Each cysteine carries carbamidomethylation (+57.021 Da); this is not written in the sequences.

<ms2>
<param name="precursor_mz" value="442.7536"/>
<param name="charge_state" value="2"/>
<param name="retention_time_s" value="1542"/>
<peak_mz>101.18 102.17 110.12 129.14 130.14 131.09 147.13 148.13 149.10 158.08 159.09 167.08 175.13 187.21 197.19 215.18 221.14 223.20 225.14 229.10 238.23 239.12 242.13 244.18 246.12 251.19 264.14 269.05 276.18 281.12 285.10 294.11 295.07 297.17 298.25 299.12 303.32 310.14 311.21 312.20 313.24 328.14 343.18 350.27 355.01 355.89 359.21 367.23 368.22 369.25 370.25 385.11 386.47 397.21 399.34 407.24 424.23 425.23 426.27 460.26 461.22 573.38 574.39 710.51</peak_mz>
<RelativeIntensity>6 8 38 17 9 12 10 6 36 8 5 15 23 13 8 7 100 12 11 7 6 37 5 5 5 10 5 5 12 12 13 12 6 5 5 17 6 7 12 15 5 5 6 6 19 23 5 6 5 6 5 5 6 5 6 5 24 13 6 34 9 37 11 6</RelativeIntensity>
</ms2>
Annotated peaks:
ion	m/z
y2	246.12
y3	359.21
y4	460.26
y5	573.38
b3	312.20
y2-NH3	229.10
b3-H2O	294.11
b4-H2O	407.24
a2	147.13
a4	397.21
b2 or y1	175.13
y6²⁺ or b7²⁺	355.89
immonium H	110.12
y4 13C	461.22
y5 13C	574.39
Peptide: SSHLTLAR, 99%
Formula: C37H65N13O12
Mass error: +5.7 ppm
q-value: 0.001
Organism: Trypanosoma brucei
Observed mass: 883.493 Da

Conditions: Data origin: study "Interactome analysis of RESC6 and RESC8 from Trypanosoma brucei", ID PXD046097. Sampled organism(s): Trypanosoma brucei. Digestion: trypsin. Measured on Orbitrap Fusion Lumos (HCD). Fragments were measured at unit resolution, so match them within 0.5 m/z.